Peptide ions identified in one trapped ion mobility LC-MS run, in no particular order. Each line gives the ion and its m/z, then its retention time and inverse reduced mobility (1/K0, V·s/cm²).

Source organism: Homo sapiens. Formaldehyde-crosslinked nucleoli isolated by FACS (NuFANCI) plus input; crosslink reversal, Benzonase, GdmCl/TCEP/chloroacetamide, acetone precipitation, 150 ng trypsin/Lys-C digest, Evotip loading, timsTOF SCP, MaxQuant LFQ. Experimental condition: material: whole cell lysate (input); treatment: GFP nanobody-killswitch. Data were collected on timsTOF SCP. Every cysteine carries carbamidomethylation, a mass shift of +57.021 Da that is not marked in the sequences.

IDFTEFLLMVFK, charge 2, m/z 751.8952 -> 1/K0 1.069, RT 64.9 min
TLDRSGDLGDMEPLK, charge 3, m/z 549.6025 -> 1/K0 0.856, RT 30.5 min
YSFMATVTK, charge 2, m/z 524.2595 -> 1/K0 0.855, RT 31.4 min
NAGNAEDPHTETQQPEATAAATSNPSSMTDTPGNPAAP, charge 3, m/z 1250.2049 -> 1/K0 1.148, RT 28.2 min
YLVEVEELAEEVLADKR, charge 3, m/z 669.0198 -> 1/K0 0.921, RT 59.1 min
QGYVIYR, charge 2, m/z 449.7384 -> 1/K0 0.789, RT 22.3 min
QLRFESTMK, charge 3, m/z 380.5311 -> 1/K0 0.721, RT 20.8 min
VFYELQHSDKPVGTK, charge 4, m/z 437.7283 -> 1/K0 0.770, RT 22.6 min
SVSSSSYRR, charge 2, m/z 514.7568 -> 1/K0 0.853, RT 10.8 min
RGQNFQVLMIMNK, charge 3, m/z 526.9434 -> 1/K0 0.801, RT 39.9 min
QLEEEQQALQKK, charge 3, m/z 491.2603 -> 1/K0 0.793, RT 15.1 min
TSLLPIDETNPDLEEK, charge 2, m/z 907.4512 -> 1/K0 1.112, RT 40.9 min
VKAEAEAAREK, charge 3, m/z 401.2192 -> 1/K0 0.720, RT 10.5 min
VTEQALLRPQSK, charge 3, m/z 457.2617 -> 1/K0 0.745, RT 20.0 min
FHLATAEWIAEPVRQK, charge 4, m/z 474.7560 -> 1/K0 0.784, RT 38.0 min
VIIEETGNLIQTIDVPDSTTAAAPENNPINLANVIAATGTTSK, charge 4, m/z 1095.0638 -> 1/K0 1.283, RT 61.2 min
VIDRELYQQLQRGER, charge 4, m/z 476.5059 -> 1/K0 0.790, RT 27.7 min
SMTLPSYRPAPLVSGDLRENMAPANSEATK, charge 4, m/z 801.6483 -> 1/K0 0.998, RT 39.8 min
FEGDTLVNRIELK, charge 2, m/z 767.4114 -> 1/K0 1.052, RT 37.8 min
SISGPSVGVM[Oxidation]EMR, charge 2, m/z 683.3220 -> 1/K0 0.966, RT 34.2 min
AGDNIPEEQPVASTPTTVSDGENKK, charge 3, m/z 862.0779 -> 1/K0 0.972, RT 23.7 min
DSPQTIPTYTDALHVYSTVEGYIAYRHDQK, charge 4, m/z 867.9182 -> 1/K0 1.077, RT 53.3 min
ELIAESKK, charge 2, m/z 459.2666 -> 1/K0 0.802, RT 12.1 min
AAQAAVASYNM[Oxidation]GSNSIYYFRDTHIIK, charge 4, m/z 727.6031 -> 1/K0 0.937, RT 37.8 min
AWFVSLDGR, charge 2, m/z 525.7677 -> 1/K0 0.840, RT 42.7 min
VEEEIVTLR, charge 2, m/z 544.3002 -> 1/K0 0.863, RT 29.9 min
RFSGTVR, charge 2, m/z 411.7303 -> 1/K0 0.780, RT 11.3 min
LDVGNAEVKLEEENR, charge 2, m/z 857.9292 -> 1/K0 1.099, RT 28.4 min
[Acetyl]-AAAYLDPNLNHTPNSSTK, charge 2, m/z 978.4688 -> 1/K0 1.160, RT 35.3 min
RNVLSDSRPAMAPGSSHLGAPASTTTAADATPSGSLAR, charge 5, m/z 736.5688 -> 1/K0 1.030, RT 29.2 min
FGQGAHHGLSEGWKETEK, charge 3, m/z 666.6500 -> 1/K0 0.934, RT 16.7 min
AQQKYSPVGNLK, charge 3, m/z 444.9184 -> 1/K0 0.721, RT 31.2 min
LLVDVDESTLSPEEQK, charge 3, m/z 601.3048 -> 1/K0 0.869, RT 37.8 min